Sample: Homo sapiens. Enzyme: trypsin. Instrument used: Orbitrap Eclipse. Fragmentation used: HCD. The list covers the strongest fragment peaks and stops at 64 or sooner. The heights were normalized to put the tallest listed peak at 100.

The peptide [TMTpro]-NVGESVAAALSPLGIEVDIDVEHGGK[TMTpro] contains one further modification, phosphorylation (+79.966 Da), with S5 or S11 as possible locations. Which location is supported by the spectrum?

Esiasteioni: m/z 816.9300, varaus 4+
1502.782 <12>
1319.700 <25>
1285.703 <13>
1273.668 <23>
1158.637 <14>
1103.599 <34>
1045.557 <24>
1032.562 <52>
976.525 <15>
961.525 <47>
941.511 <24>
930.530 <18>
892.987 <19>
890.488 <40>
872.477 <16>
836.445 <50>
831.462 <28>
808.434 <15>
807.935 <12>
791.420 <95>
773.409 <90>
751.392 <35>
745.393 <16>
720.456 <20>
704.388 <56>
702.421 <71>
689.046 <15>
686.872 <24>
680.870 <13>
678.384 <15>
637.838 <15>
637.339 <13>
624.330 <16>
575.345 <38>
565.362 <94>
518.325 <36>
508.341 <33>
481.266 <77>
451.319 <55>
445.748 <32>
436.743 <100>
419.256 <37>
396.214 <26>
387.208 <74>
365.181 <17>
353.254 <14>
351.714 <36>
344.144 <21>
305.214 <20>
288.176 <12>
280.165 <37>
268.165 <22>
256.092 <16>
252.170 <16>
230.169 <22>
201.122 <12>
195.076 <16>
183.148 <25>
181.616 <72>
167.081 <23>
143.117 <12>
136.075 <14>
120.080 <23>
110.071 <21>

The site is S11, that is, [TMTpro]-NVGESVAAALS[Phospho]PLGIEVDIDVEHGGK[TMTpro]. Looking at b(5) at 791.420, b(6) at 890.488 and b(7) at 961.525, the match is with S11, not with S5.

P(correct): 99%
Labelled peaks:
* 451.319 = y(1)
* 508.341 = y(2)
* 565.362 = y(3)
* 702.421 = y(4)
* 351.714 = y(4)^2
* 831.462 = y(5)
* 930.530 = y(6)
* 1045.557 = y(7)
* 1158.637 = y(8)
* 1273.668 = y(9)
* 637.339 = y(9)^2
* 686.872 = y(10)^2
* 751.392 = y(11)^2
* 807.935 = y(12)^2
* 836.445 = y(13)^2
* 892.987 = y(14)^2
* 941.511 = y(15)^2
* 419.256 = b(1)
* 518.325 = b(2)
* 575.345 = b(3)
* 704.388 = b(4)
* 791.420 = b(5)
* 890.488 = b(6)
* 961.525 = b(7)
* 1032.562 = b(8)
* 1103.599 = b(9)
* 773.409 = b(5)-H2O
* 872.477 = b(6)-H2O
* 1285.703 = b(11)-H3PO4
* 268.165 = int. PLG
* 344.144 = int. EVD
* 110.071 = imm(H)
* 305.214 = whole tag
* 637.838 = y(9)^2+i
* 808.434 = y(12)^2+i